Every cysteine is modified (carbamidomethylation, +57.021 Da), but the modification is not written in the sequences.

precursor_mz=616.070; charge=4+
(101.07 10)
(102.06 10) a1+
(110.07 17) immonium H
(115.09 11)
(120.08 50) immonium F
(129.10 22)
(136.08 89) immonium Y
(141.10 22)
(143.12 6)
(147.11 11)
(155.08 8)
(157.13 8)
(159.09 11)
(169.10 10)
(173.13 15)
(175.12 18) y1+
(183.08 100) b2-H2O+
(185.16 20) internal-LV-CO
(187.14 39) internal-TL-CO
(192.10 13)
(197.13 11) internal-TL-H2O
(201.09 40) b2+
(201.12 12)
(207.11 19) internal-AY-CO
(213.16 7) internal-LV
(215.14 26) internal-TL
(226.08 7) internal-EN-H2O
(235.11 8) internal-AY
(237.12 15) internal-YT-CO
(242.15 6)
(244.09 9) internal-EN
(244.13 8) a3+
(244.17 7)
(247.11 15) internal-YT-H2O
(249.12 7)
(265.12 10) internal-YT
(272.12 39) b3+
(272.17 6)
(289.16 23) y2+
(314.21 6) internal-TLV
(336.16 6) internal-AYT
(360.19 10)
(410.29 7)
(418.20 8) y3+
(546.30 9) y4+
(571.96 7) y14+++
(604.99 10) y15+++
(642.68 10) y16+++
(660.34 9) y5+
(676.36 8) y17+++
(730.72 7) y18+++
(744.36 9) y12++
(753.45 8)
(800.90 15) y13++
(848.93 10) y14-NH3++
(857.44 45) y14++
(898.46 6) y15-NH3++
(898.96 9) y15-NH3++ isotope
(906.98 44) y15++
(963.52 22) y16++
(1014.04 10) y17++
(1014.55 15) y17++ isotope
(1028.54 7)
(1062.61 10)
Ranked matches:
  (+42.01)-SAAYTLVLIRHGESNFNKENR: very strong, 99%
Formula: C107H169N33O34
Explained intensity: 79%
Bond coverage: 13 of 20
Precursor neutral mass: 2460.251 Da
Order not shown by the fragments: S1-A2, R10-F16

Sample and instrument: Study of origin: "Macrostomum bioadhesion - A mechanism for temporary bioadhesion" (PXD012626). Sample species: Macrostomum lignano. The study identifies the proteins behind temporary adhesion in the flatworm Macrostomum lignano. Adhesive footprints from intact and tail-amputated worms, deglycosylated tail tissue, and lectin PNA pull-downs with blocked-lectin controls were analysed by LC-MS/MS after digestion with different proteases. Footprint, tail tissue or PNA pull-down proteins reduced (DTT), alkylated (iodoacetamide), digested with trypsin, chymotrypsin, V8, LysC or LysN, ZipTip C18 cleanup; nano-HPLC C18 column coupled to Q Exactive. Sample conditions: strain: DV1. The enzyme used for digestion was trypsin. Data were collected with HCD fragmentation on Q Exactive.